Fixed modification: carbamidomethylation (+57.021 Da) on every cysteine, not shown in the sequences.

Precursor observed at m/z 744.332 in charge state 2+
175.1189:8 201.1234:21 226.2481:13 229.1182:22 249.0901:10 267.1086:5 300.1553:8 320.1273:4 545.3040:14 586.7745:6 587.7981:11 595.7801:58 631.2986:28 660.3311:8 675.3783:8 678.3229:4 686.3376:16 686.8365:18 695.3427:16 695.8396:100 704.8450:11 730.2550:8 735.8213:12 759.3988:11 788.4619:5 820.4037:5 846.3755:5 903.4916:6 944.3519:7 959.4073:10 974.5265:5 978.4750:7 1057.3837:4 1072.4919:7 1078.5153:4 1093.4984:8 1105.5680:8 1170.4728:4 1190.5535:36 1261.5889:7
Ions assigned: [(175.1189, "y_1 +R"), (675.3783, "y_6"), (788.4619, "y_7 +L"), (903.4916, "y_8 +D"), (974.5265, "y_9 +A"), (1105.5680, "y_10 +M"), (587.7981, "y_11-H3PO4 2+"), (695.3427, "precursor-H3PO4 2+"), (735.8213, "precursor-NH3 2+")]
ID: NTS[+79.9663]MADLGSEVKR - 0.75; NT[+79.9663]SMADLGSEVKR - 0.10
Positional isomers that this scan does not fully resolve.

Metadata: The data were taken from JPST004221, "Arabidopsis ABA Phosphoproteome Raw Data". Organism(s): Arabidopsis thaliana. Sample details: strain: Col-0; genotype: wild type; material: root; treatment: abscisic acid (ABA); dose: 50 µM; time: 0 min; extract: phosphopeptide enrichment (HAMMOC). Cleaved with trypsin. Data were collected with HCD fragmentation on Q Exactive.